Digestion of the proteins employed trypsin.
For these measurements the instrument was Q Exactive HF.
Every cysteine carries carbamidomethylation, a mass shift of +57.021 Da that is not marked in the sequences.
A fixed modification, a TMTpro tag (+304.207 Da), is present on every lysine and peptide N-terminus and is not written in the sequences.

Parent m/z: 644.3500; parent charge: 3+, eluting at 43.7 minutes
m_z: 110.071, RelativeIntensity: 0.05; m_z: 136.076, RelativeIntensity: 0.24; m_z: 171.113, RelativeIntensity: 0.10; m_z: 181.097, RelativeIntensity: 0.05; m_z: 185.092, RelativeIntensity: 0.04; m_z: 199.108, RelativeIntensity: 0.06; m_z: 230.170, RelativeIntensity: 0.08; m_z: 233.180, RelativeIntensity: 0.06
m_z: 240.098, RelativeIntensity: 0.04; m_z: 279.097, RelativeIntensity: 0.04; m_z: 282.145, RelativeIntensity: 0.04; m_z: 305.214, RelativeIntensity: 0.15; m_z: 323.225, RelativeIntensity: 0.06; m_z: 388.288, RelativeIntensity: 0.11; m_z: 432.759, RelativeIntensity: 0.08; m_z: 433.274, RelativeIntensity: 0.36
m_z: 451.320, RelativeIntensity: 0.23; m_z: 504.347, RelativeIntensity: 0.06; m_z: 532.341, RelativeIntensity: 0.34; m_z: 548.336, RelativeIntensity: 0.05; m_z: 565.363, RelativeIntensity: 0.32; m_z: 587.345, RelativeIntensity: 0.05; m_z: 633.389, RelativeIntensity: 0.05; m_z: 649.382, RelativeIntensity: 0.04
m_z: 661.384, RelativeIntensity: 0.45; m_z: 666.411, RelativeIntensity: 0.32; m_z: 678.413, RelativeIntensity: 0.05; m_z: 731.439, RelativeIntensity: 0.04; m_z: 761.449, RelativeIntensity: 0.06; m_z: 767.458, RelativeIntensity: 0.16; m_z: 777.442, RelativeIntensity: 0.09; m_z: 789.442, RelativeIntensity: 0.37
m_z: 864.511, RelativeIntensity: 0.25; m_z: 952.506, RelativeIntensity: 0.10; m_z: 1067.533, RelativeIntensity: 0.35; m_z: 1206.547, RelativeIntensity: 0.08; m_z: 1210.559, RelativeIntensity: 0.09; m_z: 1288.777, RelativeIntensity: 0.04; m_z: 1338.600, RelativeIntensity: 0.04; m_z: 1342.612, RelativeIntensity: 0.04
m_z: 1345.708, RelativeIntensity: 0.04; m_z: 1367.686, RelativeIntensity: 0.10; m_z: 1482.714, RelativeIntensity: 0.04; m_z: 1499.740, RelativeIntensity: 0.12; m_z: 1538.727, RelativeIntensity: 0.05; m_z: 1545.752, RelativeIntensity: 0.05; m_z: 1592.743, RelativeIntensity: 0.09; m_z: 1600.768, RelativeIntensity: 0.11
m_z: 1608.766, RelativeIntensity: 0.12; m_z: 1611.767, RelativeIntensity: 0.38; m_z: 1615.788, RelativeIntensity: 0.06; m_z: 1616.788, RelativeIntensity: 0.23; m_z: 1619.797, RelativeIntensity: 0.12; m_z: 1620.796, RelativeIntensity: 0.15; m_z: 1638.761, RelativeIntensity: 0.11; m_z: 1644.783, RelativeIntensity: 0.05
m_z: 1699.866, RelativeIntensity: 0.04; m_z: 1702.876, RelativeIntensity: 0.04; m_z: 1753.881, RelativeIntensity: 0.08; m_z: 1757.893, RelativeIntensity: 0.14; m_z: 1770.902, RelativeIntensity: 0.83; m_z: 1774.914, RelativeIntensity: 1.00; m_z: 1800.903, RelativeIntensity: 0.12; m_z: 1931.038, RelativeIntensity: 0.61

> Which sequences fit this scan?
QVEQYDPTTNK (0.99)

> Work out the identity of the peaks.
{"136.076": "immonium Y", "305.214": "tag ion", "432.759": "y5^2", "433.274": "b1", "451.320": "y1", "504.347": "a2", "532.341": "b2", "548.336": "y2-17", "565.363": "y2", "633.389": "a3", "649.382": "y3-17", "661.384": "b3", "666.411": "y3", "761.449": "a4", "767.458": "y4", "789.442": "b4", "864.511": "y5", "952.506": "b5", "1067.533": "b6", "1931.038": "parent"}

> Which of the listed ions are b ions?
b1, b2, b3, b4, b5 and b6.

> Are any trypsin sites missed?
Zero.

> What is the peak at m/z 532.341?
m/z 532.341, ion b2, the first 2 residues (QV), charge 1+.

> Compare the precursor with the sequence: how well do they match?
The mass error is -0.6 ppm, as the calculated m/z is 644.3504.